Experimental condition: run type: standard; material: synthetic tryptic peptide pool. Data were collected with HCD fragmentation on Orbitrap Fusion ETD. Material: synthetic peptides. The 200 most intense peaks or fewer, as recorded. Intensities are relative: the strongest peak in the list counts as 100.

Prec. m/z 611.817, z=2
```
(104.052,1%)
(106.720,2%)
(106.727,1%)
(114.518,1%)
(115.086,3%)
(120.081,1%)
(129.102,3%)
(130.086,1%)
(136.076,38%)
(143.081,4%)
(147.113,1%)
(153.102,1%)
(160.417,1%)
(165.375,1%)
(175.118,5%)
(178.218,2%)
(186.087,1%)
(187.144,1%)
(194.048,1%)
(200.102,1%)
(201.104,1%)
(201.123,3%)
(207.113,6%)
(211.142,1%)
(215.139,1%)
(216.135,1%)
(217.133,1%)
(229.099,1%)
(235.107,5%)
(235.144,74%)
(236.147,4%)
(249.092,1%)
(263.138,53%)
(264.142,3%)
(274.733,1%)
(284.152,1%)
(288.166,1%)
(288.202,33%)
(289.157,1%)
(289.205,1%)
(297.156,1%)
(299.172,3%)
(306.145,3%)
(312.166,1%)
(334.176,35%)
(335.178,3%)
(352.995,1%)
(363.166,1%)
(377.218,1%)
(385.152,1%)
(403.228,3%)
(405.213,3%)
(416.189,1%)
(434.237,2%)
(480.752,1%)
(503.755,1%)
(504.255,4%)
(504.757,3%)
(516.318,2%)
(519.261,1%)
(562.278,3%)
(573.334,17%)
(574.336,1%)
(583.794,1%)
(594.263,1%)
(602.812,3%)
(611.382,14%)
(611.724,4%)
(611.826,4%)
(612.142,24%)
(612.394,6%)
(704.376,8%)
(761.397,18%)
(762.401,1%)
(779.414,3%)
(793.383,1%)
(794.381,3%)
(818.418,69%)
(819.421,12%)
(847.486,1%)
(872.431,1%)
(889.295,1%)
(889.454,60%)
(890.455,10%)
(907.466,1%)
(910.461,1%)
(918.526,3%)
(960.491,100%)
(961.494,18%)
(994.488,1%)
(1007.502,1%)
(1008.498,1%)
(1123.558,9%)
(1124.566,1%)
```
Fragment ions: 104.052 is imm. M | 115.086 is AA-CO internal | 136.076 is imm. Y | 143.081 is AA internal | 175.118 is y1 | 186.087 is AGG internal | 200.102 is AAG internal | 207.113 is YA-CO internal | 235.107 is YA internal | 235.144 is a2 | 236.147 is a2 isotope | 263.138 is b2 | 264.142 is b2 isotope | 288.202 is y2 | 289.205 is y2 isotope | 306.145 is YAA internal | 334.176 is b3 | 335.178 is b3 isotope | 363.166 is YAAG internal | 377.218 is a4 | 403.228 is y3 | 405.213 is b4 | 480.752 is y10++ | 516.318 is y4 | 519.261 is b6 | 562.278 is y11++ | 573.334 is y5 | 574.336 is y5 isotope | 602.812 is p-H2O++ | 704.376 is y6 | 761.397 is y7 | 762.401 is y7 isotope | 818.418 is y8 | 819.421 is y8 isotope | 872.431 is y9-NH3 | 889.454 is y9 | 890.455 is y9 isotope | 960.491 is y10 | 961.494 is y10 isotope | 1123.558 is y11 | 1124.566 is y11 isotope
Plausible peptides:
1. VYAAGGMGLDLR	0.99
Molecular formula: C53H87N15O16S | Calculated mass: 1221.6176 Da | Share of listed intensity explained: 84% | Backbone bonds with an ion: 11 of 11 | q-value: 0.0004 | Neutral mass: 1221.619 Da | Order taken from the database: none